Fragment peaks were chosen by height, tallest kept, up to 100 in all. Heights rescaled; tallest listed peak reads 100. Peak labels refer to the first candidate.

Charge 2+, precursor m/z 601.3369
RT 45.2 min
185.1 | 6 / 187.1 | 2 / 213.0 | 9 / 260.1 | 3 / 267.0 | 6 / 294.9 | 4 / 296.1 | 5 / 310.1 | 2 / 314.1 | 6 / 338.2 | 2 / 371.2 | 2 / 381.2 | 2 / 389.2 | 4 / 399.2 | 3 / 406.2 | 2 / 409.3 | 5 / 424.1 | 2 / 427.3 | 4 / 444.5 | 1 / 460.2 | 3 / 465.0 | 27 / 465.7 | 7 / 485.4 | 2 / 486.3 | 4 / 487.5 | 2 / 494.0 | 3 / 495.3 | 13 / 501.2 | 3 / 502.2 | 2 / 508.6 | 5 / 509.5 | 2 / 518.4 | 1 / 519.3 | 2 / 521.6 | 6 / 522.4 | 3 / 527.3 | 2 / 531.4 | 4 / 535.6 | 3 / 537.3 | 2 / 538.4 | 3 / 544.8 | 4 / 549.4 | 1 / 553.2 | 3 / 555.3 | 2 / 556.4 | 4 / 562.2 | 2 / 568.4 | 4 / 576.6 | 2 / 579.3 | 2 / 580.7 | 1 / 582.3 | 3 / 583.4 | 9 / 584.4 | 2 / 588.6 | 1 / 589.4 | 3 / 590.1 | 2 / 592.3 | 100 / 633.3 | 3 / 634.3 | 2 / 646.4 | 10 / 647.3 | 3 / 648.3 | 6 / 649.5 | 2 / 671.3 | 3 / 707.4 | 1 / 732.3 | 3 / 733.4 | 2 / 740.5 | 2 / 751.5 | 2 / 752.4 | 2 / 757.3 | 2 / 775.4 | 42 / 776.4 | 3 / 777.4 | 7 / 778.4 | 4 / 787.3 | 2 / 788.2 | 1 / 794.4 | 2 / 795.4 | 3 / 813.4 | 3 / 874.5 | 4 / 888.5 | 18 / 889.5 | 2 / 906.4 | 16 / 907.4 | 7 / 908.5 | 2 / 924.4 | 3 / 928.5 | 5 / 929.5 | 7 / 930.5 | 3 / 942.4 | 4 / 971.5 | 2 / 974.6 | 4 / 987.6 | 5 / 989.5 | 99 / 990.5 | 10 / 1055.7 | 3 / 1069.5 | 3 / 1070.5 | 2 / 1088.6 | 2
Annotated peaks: parent-18(2+) at 592.3, y9 at 989.5, y7 at 775.4, y8 at 888.5, y9(2+) at 495.3, y9 iso1 at 990.5, y6 at 646.4, b2 at 213.0, a2 at 185.1, b3 at 314.1, b4-18 at 409.3, b3-18 at 296.1, b4 at 427.3, b5 at 556.4, y5 at 531.4, y3 at 389.2, b9 at 942.4, b8 at 813.4, y6 iso1 at 647.3, y4 at 460.2, b8-18 at 795.4, b10 at 1055.7, b9-18 at 924.4, y2 at 260.1, b5-18 at 538.4, y7 iso1 at 776.4, a4 at 399.2, b6 at 671.3, y3-18 at 371.2, y8 iso1 at 889.5
Putative IDs:
- IVTIEDAAELK, 0.99
PTMs: none | Molecular formula: C53H92N12O19 | Theoretical neutral mass: 1200.6602 Da | Explained intensity: 61% | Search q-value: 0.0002 | Precursor neutral mass: 1200.659 Da | Order taken from the database: I1-V2

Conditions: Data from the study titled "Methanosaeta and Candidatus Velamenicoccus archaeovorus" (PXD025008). Experimental condition: run type: fraction series; organism: Methanosaeta and Candidatus Velamenicoccus archaeovorus (enrichment culture); material: cells; medium: methanogenic medium with limonene as carbon source; extract: 10 000 S pellet (10kS cells); fraction: gel slice 04. Protease used: trypsin. Spectra were acquired by CID fragmentation; the instrument was LTQ Orbitrap Velos. Fragment tolerance: 0.5 m/z.